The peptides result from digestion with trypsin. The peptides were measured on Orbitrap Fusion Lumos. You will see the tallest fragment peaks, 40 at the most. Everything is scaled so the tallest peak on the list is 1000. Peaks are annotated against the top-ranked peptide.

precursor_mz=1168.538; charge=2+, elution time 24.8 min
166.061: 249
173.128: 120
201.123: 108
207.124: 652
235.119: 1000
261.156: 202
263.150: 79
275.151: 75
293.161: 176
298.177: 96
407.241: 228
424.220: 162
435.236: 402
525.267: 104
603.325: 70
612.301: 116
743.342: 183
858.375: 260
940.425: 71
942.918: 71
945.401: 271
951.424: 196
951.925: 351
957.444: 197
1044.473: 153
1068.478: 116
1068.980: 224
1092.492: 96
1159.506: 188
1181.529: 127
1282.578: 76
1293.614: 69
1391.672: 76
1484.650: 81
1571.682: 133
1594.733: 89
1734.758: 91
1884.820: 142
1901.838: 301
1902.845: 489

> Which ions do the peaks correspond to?
235.119 internal PH; 207.124 internal PH-CO; 1902.845 y(17) isotope; 435.236 b(4); 951.925 y(17)++ isotope; 1901.838 y(17); 945.401 y(8); 858.375 y(7); 407.241 a(4); 1068.980 y(19)++ isotope; 261.156 y(2); 951.424 y(17)++; 743.342 y(6); 424.220 y(3); 1044.473 y(9); 1884.820 y(17)-NH3; 1181.529 y(10); 173.128 a(2); 1068.478 y(19)++; 612.301 y(5); 201.123 b(2); 525.267 y(4); 298.177 b(3); 1282.578 y(11); 1391.672 b(13); 942.918 y(17)-NH3++; 603.325 b(6)

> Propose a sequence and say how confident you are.
SLPHPAYSSNTHVSDMSTYNK
Posterior probability: 0.99
Not ruled out: none

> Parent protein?
Hypothetical lipoprotein (Fjoh_1698, A5FJ83), residues 331 to 351.

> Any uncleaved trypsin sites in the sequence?
No site was missed.

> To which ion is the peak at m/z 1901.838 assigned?
m/z 1901.838 is identified as y(17), representing the last 17 residues (PAYSSNTHVSDMSTYNK), charge 1+.

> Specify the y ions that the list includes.
y2, y3, y4, y5, y6, y7, y8, y9, y10, y11, y17 and y19.